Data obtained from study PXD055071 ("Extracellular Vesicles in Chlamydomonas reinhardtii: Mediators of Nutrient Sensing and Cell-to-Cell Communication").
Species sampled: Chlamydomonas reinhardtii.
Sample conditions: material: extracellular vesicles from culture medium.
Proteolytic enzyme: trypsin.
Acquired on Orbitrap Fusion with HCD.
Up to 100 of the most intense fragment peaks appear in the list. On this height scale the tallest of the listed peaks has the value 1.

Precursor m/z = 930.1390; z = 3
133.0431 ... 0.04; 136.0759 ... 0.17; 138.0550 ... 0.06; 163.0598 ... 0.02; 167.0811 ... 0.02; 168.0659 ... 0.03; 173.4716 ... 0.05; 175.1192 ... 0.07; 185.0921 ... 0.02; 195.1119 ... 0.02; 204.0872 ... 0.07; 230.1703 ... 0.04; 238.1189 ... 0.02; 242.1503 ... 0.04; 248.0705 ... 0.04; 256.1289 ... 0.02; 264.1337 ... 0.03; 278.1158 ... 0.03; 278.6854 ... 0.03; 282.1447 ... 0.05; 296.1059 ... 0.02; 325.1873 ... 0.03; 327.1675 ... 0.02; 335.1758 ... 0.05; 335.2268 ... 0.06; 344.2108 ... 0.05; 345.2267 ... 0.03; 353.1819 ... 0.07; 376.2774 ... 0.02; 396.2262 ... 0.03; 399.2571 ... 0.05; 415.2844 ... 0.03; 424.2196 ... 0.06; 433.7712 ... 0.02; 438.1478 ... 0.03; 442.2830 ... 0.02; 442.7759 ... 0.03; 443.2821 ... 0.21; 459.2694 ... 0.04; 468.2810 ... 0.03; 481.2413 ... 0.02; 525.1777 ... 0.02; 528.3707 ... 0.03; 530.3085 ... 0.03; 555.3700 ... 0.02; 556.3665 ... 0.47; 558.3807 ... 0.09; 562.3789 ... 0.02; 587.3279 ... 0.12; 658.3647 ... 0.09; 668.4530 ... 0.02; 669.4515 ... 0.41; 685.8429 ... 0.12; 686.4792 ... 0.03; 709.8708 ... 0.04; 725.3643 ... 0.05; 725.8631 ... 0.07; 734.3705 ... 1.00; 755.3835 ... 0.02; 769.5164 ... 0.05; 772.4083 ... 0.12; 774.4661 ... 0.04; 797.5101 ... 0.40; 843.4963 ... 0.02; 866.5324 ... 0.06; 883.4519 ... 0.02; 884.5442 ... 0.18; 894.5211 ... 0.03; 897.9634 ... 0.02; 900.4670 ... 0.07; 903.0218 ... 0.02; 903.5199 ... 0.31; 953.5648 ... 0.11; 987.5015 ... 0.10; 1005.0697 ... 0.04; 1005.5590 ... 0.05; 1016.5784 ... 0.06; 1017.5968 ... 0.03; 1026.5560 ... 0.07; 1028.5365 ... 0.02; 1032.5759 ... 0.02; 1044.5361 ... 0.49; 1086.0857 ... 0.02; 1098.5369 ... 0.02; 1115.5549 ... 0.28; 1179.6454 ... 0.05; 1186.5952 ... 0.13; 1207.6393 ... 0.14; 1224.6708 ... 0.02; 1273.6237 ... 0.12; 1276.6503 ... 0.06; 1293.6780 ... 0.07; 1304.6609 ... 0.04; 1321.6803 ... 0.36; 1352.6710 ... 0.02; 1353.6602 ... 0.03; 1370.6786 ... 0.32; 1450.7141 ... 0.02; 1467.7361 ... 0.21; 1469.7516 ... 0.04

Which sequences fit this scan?
[TMT6plex]-NVILQSC[Carbamidomethyl]YNPPSAAGSQNAGANAVR (prob. 99%)

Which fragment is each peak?
133.04 is imm. C(cam), 136.08 is imm. Y, 167.08 is PS-H2O internal, 175.12 is y1, 185.09 is PS internal, 195.11 is PP internal, 230.17 is cleaved tag, 238.12 is PSA-H2O internal, 242.15 is LQ internal, 248.07 is SC[Carbamidomethyl] internal, 256.13 is PSA internal, 264.13 is PPS-H2O internal, 278.12 is YN internal, 282.14 is PPS internal, 327.17 is PSAA internal, 344.21 is b1, 345.23 is y3, 353.18 is PPSA internal, 415.28 is a2, 424.22 is PPSAA internal, 438.15 is C[Carbamidomethyl]YN internal, 443.28 is b2, 459.27 is y4, 481.24 is PPSAAG internal, 525.18 is SC[Carbamidomethyl]YN internal, 528.37 is a3, 530.31 is y5, 556.37 is b3, 587.33 is y6, 658.36 is y7, 669.45 is b4, 685.84 is y15(2+), 725.36 is y16-H2O(2+), 725.86 is y16-NH3(2+), 734.37 is y16(2+), 755.38 is y8-NH3, 769.52 is a5, 772.41 is y8, 797.51 is b5, 866.53 is b6-H2O, 884.54 is b6, 900.47 is y9, 987.50 is y10, 1026.56 is b7-H2O, 1098.54 is y12-NH3, 1115.55 is y12, 1179.65 is a8, 1186.60 is y13, 1207.64 is b8, 1273.62 is y14, 1293.68 is a9, 1304.66 is b9-NH3, 1321.68 is b9, 1352.67 is y15-H2O, 1353.66 is y15-NH3, 1370.68 is y15, 1450.71 is y16-NH3, 1467.74 is y16